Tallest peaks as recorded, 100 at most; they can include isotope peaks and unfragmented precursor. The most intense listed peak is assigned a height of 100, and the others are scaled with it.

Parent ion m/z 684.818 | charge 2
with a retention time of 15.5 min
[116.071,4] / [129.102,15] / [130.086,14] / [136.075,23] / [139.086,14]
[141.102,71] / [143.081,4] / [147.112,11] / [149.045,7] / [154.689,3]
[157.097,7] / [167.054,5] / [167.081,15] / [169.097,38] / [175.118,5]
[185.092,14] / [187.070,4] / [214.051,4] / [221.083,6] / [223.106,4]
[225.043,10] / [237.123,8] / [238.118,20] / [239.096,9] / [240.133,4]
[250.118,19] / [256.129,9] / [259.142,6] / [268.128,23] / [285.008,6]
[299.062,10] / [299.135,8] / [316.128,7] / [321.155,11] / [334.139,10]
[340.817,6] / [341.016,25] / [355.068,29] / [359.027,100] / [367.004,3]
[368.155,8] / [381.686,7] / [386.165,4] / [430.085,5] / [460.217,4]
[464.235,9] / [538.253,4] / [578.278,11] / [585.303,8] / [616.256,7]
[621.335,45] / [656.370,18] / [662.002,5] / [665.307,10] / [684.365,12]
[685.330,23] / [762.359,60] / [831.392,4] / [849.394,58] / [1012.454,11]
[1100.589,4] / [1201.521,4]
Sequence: APSTYSPSNSTEK
Chance of being right: 0.99
Alternatives: none in contention
Formula: C57H89N15O24
Matched intensity: 47%
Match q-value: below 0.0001
Source protein: Penicillin-binding, 1A family protein (BG04_5503, A0A0B6ACC0)
Precursor neutral mass: 1367.621 Da
Stretches of unproven order: A1-P2, S10-E12
Assignments:
a(2): 141.10
y(7): 762.36
y(8): 849.39
b(2): 169.10
Imm-Y: 136.08
b(3)-H2O: 238.12
PS-H2O internal: 167.08
y(1)-H2O: 129.10
y(1)-NH3: 130.09
PS internal: 185.09
y(5): 578.28
y(1): 147.11
y(9): 1012.45
y(6): 665.31
b(3): 256.13
y(4): 464.24
PSN internal: 299.14
PSNSTE internal: 616.26
y(7)^2+: 381.69
PS-CO internal: 157.10
SPSN internal: 386.17
y(8)-H2O: 831.39

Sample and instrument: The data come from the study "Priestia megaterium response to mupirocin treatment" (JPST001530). Species sampled: Priestia megaterium NBRC 15308 = ATCC 14581. Proteomic analysis of Priestia megaterium cells on a Q Exactive mass spectrometer. Conditions of this sample: strain: NBRC 15308 (ATCC 14581). Protease for the digest: trypsin. MS/MS acquired on Q Exactive.